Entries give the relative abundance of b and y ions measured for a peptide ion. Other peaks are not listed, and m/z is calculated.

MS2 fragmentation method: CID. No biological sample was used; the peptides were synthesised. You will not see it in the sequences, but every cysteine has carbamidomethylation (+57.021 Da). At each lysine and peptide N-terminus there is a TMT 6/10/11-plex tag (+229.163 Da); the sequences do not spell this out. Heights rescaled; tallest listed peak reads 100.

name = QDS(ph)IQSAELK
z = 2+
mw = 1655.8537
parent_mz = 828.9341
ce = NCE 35
m/z | I(rel) | assignment
:-: | :-: | :-:
358.23 | 11 | b1
376.28 | 73 | y1
473.26 | 100 | b2
489.36 | 52 | y2
509.31 | 3 | y7(2+)
618.40 | 56 | y3
640.25 | 12 | b3
650.32 | 2 | y9(2+)
689.44 | 29 | y4
753.34 | 8 | b4
776.47 | 38 | y5
881.40 | 23 | b5
904.53 | 40 | y6
968.43 | 4 | b6
1017.61 | 64 | y7
1039.47 | 13 | b7
1168.51 | 28 | b8
1184.61 | 53 | y8
1281.59 | 27 | b9
1299.64 | 8 | y9

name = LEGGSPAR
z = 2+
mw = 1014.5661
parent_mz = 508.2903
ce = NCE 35
m/z | I(rel) | assignment
:-: | :-: | :-:
175.12 | 29 | y1
244.13 | 2 | y5(2+)
246.16 | 3 | y2
337.17 | 2 | y7(2+)
343.25 | 30 | b1
430.24 | 7 | y4
472.30 | 48 | b2
487.26 | 86 | y5
529.32 | 7 | b3
544.28 | 50 | y6
586.34 | 13 | b4
673.37 | 100 | b5
770.42 | 4 | b6
841.46 | 48 | b7

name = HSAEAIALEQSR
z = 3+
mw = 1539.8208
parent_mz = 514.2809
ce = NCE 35
m/z | I(rel) | assignment
:-: | :-: | :-:
175.12 | 2 | y1
262.15 | 9 | y2
263.15 | 3 | b3(2+)
316.67 | 3 | y5(2+)
327.67 | 5 | b4(2+)
352.19 | 7 | y6(2+)
363.19 | 27 | b5(2+)
390.21 | 17 | y3
408.73 | 6 | y7(2+)
419.73 | 39 | b6(2+)
444.25 | 2 | y8(2+)
454.26 | 3 | b2
455.25 | 100 | b7(2+)
519.25 | 2 | y4
525.30 | 1 | b3
576.32 | 29 | b9(2+)
632.34 | 36 | y5
640.35 | 23 | b10(2+)
654.34 | 2 | b4
683.86 | 9 | b11(2+)
703.37 | 31 | y6
725.38 | 11 | b5
816.46 | 3 | y7
838.46 | 4 | b6
909.50 | 3 | b7

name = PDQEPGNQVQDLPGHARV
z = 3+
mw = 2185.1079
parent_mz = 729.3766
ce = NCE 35
m/z | I(rel) | assignment
:-: | :-: | :-:
241.65 | 1 | y4(2+)
270.16 | 1 | y5(2+)
274.19 | 2 | y2
318.68 | 12 | y6(2+)
345.22 | 7 | y3
375.22 | 10 | y7(2+)
432.74 | 2 | y8(2+)
442.25 | 11 | b2
482.28 | 6 | y4
496.77 | 8 | y9(2+)
539.30 | 19 | y5
546.30 | 9 | y10(2+)
570.31 | 7 | b3
610.33 | 6 | y11(2+)
636.36 | 100 | y6
667.35 | 5 | y12(2+)
695.86 | 4 | y13(2+)
699.35 | 88 | b4
744.39 | 19 | y14(2+)
749.44 | 18 | y7
796.40 | 2 | b5
808.91 | 1 | y15(2+)
853.43 | 7 | b6
864.47 | 33 | y8
872.94 | 3 | y16(2+)
921.45 | 10 | b15(2+)
956.97 | 13 | b16(2+)
967.47 | 11 | b7
992.53 | 44 | y9
1091.60 | 11 | y10
1095.53 | 17 | b8
1194.60 | 12 | b9
1322.65 | 2 | b10
1437.68 | 6 | b11
1550.76 | 6 | b12

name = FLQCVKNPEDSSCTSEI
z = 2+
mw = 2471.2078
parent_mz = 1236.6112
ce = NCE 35
m/z | I(rel) | assignment
:-: | :-: | :-:
377.24 | 3 | b1
490.32 | 4 | b2
618.38 | 8 | b3
723.42 | 1 | b8(2+)
778.41 | 9 | b4
787.94 | 14 | b9(2+)
845.46 | 100 | b10(2+)
877.48 | 9 | b5
888.97 | 9 | b11(2+)
898.35 | 1 | y8
932.49 | 7 | b12(2+)
1012.50 | 12 | b13(2+)
1048.50 | 3 | y16(2+)
1063.03 | 13 | b14(2+)
1106.54 | 16 | b15(2+)
1124.44 | 14 | y10
1171.06 | 50 | b16(2+)
1348.78 | 31 | b7
1574.88 | 3 | b9
1595.74 | 6 | y12
1689.90 | 9 | b10
1694.81 | 2 | y13
1776.94 | 1 | b11
1854.84 | 2 | y14
1982.90 | 1 | y15

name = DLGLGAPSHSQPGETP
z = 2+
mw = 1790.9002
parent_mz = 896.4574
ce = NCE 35
m/z | I(rel) | assignment
:-: | :-: | :-:
345.20 | 5 | b1
458.28 | 3 | b2
500.24 | 27 | y5
515.30 | 4 | b3
539.30 | 4 | b9(2+)
582.81 | 9 | b10(2+)
628.39 | 11 | b4
646.84 | 43 | b11(2+)
685.41 | 9 | b5
695.37 | 4 | b12(2+)
715.33 | 4 | y7
724.36 | 10 | y15(2+)
756.45 | 41 | b6
788.40 | 52 | b14(2+)
838.93 | 100 | b15(2+)
852.38 | 4 | y8
853.50 | 3 | b7
940.53 | 8 | b8
1036.47 | 11 | y10
1077.59 | 16 | b9
1107.51 | 1 | y11
1164.53 | 16 | y12
1292.68 | 75 | b11
1334.63 | 1 | y14
1447.72 | 3 | y15

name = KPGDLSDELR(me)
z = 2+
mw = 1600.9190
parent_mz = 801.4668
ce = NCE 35
m/z | I(rel) | assignment
:-: | :-: | :-:
302.22 | 29 | y2
431.26 | 34 | y3
528.83 | 2 | b6(2+)
546.29 | 2 | y4
586.34 | 28 | b7(2+)
587.43 | 91 | b1
633.32 | 2 | y5
650.86 | 16 | b8(2+)
684.48 | 1 | b2
707.40 | 19 | b9(2+)
741.50 | 2 | b3
746.40 | 80 | y6
856.53 | 79 | b4
861.43 | 3 | y7
969.61 | 3 | b5
1015.51 | 100 | y9
1056.65 | 2 | b6
1171.67 | 52 | b7
1300.71 | 30 | b8
1413.80 | 10 | b9

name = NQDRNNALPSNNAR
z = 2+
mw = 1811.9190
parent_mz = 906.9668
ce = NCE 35
m/z | I(rel) | assignment
:-: | :-: | :-:
344.21 | 3 | b1
472.27 | 4 | b2
474.24 | 2 | y4
521.77 | 1 | b7(2+)
578.31 | 3 | b8(2+)
587.30 | 54 | b3
613.82 | 48 | y11(2+)
626.83 | 2 | b9(2+)
658.33 | 21 | y6
670.35 | 3 | b10(2+)
671.33 | 3 | y12(2+)
727.37 | 9 | b11(2+)
735.36 | 8 | y13(2+)
743.40 | 8 | b4
771.41 | 8 | y7
784.39 | 8 | b12(2+)
819.91 | 14 | b13(2+)
842.45 | 100 | y8
857.44 | 15 | b5
956.49 | 7 | y9
971.49 | 4 | b6
1042.52 | 6 | b7
1070.53 | 20 | y10
1155.61 | 20 | b8
1226.63 | 22 | y11
1339.69 | 1 | b10
1453.73 | 3 | b11
1567.78 | 2 | b12
1638.81 | 8 | b13

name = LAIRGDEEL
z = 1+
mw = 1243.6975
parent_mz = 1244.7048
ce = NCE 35
m/z | I(rel) | assignment
:-: | :-: | :-:
414.29 | 11 | b2
527.38 | 12 | b3
683.48 | 16 | b4
718.34 | 3 | y6
740.50 | 3 | b5
831.42 | 2 | y7
855.52 | 100 | b6
902.46 | 3 | y8
984.57 | 31 | b7
1113.61 | 39 | b8